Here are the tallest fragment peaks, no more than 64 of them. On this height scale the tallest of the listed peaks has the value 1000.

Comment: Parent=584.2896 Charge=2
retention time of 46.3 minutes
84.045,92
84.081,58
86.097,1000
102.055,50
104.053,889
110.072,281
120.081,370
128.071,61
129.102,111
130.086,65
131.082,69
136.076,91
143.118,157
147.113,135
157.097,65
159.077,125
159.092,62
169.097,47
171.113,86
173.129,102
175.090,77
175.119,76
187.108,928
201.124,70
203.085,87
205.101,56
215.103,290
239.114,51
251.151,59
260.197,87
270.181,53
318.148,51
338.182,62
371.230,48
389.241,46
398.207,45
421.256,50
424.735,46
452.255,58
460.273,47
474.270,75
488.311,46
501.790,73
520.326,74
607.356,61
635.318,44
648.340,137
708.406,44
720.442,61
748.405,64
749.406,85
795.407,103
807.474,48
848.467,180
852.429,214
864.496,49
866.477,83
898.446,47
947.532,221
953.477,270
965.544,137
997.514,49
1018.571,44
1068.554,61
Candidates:
#1 DVTGFC[+57.0215]VELK (99%)
Molecular formula: C51H82N12O17S
Error: +0.4 ppm
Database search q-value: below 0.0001
From protein: Uncharacterized protein (H16_A3349, Q0K6F3)
Taxon: Cupriavidus necator
Observed mass: 1166.565 Da
Annotated peaks:
84.045,92 <Imm-E-H2O>
84.081,58 <Imm-K-NH3>
86.097,1000 <Imm-L/I>
102.055,50 <Imm-E>
104.053,889 <?>
110.072,281 <?>
120.081,370 <Imm-F>
128.071,61 <?>
129.102,111 <y1-H2O>
130.086,65 <y1-NH3>
131.082,69 <internal-TG-CO>
136.076,91 <?>
143.118,157 <?>
147.113,135 <y1>
157.097,65 <?>
159.077,125 <internal-TG>
159.092,62 <?>
169.097,47 <?>
171.113,86 <?>
173.129,102 <internal-VT-CO>
175.090,77 <?>
175.119,76 <?>
187.108,928 <a2>
201.124,70 <internal-VT>
203.085,87 <?>
205.101,56 <?>
215.103,290 <b2>
239.114,51 <?>
251.151,59 <?>
260.197,87 <y2>
270.181,53 <?>
318.148,51 <?>
338.182,62 <?>
371.230,48 <y3-H2O>
389.241,46 <y3>
398.207,45 <y6 2+>
421.256,50 <?>
424.735,46 <?>
452.255,58 <?>
460.273,47 <?>
474.270,75 <?>
488.311,46 <y4>
501.790,73 <?>
520.326,74 <?>
607.356,61 <?>
635.318,44 <?>
648.340,137 <y5>
708.406,44 <?>
720.442,61 <?>
748.405,64 <?>
749.406,85 <?>
795.407,103 <y6>
807.474,48 <?>
848.467,180 <?>
852.429,214 <y7>
864.496,49 <?>
866.477,83 <?>
898.446,47 <?>
947.532,221 <?>
953.477,270 <y8>
965.544,137 <?>
997.514,49 <?>
1018.571,44 <?>
1068.554,61 <?>

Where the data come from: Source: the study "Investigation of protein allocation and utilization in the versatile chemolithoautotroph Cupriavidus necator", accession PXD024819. Material from Cupriavidus necator H16 was analysed. Sample conditions: strain: H16 (DSM 428); genome: GCA_000009285.2; material: whole cells; setting: chemostat steady state; medium: minimal medium, ammonium limitation (fructose carbon source); dilution rate: 0.25 per hour. Enzyme: trypsin. Acquisition details: instrument Q Exactive HF, fragmentation HCD.